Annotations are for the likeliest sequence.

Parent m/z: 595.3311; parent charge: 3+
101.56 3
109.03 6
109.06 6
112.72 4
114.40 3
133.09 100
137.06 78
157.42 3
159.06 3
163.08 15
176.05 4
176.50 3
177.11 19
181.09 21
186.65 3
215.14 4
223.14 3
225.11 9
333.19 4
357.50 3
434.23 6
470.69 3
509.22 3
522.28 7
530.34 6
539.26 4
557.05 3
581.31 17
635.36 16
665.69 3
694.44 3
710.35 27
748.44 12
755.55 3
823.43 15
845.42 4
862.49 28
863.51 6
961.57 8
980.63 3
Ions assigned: y3 = 333.19 | y4 = 434.23 | b2 = 522.28 | y5 = 581.31 | b3 = 635.36 | y6 = 710.35 | b4 = 748.44 | y7 = 823.43 | b5 = 862.49 | b6 = 961.57
Proposed peptide: (+229.16)-YELLNVLEFTSAR - 99%
PTMs: a TMT 6/10/11-plex tag on the N-terminus; Formula: C79[13C]4H131N18[15N]O24; Calculated monoisotopic mass: 1782.9719 Da; Mass error: -0.2 ppm; Explained intensity: 30%; Source protein: Phospholipid-transporting ATPase IA (Atp8a1, P70704); Position in protein: 541-553; Protein's organism: Mus musculus; Precursor neutral mass: 1782.971 Da

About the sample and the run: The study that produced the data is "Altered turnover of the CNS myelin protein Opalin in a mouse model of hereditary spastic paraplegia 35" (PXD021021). The sample under study is from Mus musculus. Conditions of this sample: material: brain myelin; mixed conditions: wild type and FA2H knockout at 6, 13 and 17 months. Proteolysis: trypsin. Recorded on LTQ Orbitrap Velos. Fragments with a clear isotope pattern were recalculated as singly charged ions.